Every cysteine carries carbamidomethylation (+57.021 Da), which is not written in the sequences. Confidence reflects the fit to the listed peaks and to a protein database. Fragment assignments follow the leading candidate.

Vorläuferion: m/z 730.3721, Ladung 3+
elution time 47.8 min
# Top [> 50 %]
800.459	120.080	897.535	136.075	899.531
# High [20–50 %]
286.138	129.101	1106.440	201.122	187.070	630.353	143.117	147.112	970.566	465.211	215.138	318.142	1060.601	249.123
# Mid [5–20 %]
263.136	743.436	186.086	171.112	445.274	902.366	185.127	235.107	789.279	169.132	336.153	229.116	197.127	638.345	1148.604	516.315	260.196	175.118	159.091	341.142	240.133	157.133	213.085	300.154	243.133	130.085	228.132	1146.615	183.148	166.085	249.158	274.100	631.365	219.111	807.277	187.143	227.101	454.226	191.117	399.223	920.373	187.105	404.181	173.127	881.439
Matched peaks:
| m/z | ion |
|---|---|
| 129.10 | y1-H2O+ |
| 130.09 | y1-NH3+ |
| 147.11 | y1+ |
| 228.13 | AVG internal |
| 260.20 | y2+ |
| 274.10 | b3+ |
| 300.15 | IAD internal |
| 445.27 | y4+ |
| 516.32 | y5+ |
| 630.35 | y6+ |
| 743.44 | y7+ |
| 789.28 | b8-H2O+ |
| 800.46 | y8+ |
| 899.53 | y9+ |
| 902.37 | b9-H2O+ |
| 920.37 | b9+ |
| 970.57 | y10+ |
| 1106.44 | b11+ |
Proposed peptides:
#1 SGETEDSTIADIAVGLNAGQIK | very strong
Mods: none
Molecular formula: C91H153N25O37
Mass error: +3.9 ppm
Cleavages seen: 12 of 21
Measured neutral mass: 2188.094 Da
Another precursor seems to contribute: EGVLYPQDILAIK (2+, m/z 729.92): b2+ 187.07, b3+ 286.14, b4+ 399.22, y8+ 897.54, y9+ 1060.60

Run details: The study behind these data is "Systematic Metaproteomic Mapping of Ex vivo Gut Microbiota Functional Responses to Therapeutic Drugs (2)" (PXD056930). Ex vivo fecal microbiota cultured with drugs; proteins trypsin-digested; label-free nanoLC-MS/MS on C18 tip column, 1 h gradient, Orbitrap Exploris 480, DDA top-15 HCD. Conditions of this sample: organism: human gut metagenome; material: feces (ex vivo cultured gut microbiota). Cleavage enzyme: trypsin. Fragment spectra were generated by HCD and measured on Orbitrap Exploris 480.